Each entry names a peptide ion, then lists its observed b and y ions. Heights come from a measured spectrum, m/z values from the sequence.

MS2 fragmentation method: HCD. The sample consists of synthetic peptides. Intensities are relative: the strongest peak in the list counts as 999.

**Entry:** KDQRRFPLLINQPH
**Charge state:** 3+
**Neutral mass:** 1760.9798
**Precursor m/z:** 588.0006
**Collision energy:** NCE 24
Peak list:
156.077 / 180 y1, 244.129 / 67 b2, 253.130 / 359 y2
342.699 / 29 b5++, 381.188 / 20 y3, 416.233 / 25 b6++
495.231 / 32 y4, 521.301 / 21 b8++, 577.843 / 32 b9++
634.385 / 89 b10++, 691.407 / 215 b11++, 755.436 / 999 b12++
759.936 / 155 y12++, 803.962 / 42 b13++

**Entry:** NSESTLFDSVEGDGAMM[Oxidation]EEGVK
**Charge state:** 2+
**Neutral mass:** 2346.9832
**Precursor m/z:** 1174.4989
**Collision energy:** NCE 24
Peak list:
147.113 / 185 y1, 202.082 / 148 b2, 246.181 / 54 y2
303.203 / 229 y3, 331.125 / 140 b3, 418.157 / 139 b4
432.245 / 234 y4, 519.205 / 89 b5, 561.288 / 122 y5
632.289 / 281 b6, 779.357 / 119 b7, 839.364 / 189 y7
894.384 / 232 b8, 915.400 / 90 y17++, 967.422 / 387 y9
981.416 / 79 b9, 1080.484 / 59 b10, 1082.449 / 162 y10
1139.471 / 999 y11, 1209.527 / 111 b11, 1268.513 / 980 y12
1367.582 / 358 y13, 1381.575 / 96 b13, 1454.614 / 523 y14
1569.641 / 719 y15, 1716.709 / 712 y16, 1829.793 / 221 y17
1930.841 / 56 y18

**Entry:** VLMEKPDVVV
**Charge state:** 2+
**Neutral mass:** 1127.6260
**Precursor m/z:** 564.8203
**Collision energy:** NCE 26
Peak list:
118.086 / 238 y1, 213.160 / 387 b2, 217.155 / 159 y2
344.200 / 30 b3, 456.747 / 132 b8++, 458.744 / 44 y8++
473.243 / 68 b4, 506.281 / 63 b9++, 656.398 / 72 y6
785.440 / 162 y7, 813.417 / 92 b7, 912.486 / 999 b8
916.481 / 747 y8, 1011.554 / 295 b9, 1029.565 / 80 y9

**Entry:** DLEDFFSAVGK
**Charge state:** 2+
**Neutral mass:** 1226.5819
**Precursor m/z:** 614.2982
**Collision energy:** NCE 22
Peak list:
147.113 / 27 y1, 204.134 / 419 y2, 229.118 / 818 b2
303.203 / 105 y3, 358.161 / 279 b3, 374.240 / 90 y4
378.208 / 16 y7++, 461.272 / 257 y5, 473.188 / 197 b4
500.243 / 179 y9++, 556.785 / 50 y10++, 608.340 / 427 y6
620.256 / 168 b5, 755.409 / 295 y7, 767.325 / 73 b6
854.357 / 42 b7, 870.436 / 767 y8, 925.394 / 47 b8
999.478 / 999 y9, 1024.462 / 154 b9, 1081.484 / 9 b10

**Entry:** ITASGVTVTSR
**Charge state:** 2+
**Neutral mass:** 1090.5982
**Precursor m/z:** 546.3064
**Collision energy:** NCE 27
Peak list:
175.119 / 43 y1, 215.139 / 360 b2, 262.151 / 31 y2
363.199 / 94 y3, 373.208 / 40 b4, 430.230 / 59 b5
439.241 / 19 y9++, 462.267 / 73 y4, 489.764 / 65 y10++
529.298 / 23 b6, 563.315 / 383 y5, 662.383 / 94 y6
719.405 / 347 y7, 806.437 / 555 y8, 877.474 / 999 y9
978.521 / 362 y10